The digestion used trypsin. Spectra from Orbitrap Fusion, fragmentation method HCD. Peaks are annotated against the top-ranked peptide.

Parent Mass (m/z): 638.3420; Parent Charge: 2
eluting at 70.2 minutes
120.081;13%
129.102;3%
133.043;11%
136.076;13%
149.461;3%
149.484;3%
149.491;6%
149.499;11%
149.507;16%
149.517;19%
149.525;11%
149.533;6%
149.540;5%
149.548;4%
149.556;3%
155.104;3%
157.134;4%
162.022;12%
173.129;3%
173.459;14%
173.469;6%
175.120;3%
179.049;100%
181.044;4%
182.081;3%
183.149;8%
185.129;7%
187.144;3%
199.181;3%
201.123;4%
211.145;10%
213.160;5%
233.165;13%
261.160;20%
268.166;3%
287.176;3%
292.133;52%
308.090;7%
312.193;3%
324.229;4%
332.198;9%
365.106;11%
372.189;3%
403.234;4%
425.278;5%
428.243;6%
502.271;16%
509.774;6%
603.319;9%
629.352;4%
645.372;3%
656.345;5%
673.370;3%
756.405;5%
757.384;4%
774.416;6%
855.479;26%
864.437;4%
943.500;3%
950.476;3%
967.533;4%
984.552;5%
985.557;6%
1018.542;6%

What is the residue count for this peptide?
The peptide is 12 residues long.

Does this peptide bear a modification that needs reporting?
Yes, list carbamidomethylation on C12.

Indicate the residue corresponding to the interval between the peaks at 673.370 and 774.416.
The spacing of 101.046 matches threonine (T), whose residue mass is 101.048.

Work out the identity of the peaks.
y1	179.049
y2	292.133
y4	502.271
y5	603.319
b2	185.129
b3	332.198
b4	403.234
b7	673.370
b8	774.416
b10	984.552
b7-NH3	656.345
b8-H2O	756.405
b8-NH3	757.384
b10-NH3	967.533
a2	157.134
a7	645.372
VT-CO internal	173.129
PI-CO internal	183.149
VT internal	201.123
PI internal	211.145
LF-CO internal	233.165
LF internal	261.160
TPI internal	312.193
PII internal	324.229
NGVT internal	372.189
TPII internal	425.278
F immonium	120.081
C(cam) immonium	133.043
b10 isotope	985.557

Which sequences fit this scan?
1. ALFANGVTPIIC[Carbamidomethyl] (0.99)

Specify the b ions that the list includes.
b2, b3, b4, b7, b8 and b10.

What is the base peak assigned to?
m/z 179.049 is assigned as y1, that is, the last residue (C), charge 1+.

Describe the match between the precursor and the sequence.
Error +0.1 ppm vs. calculated m/z 638.3419.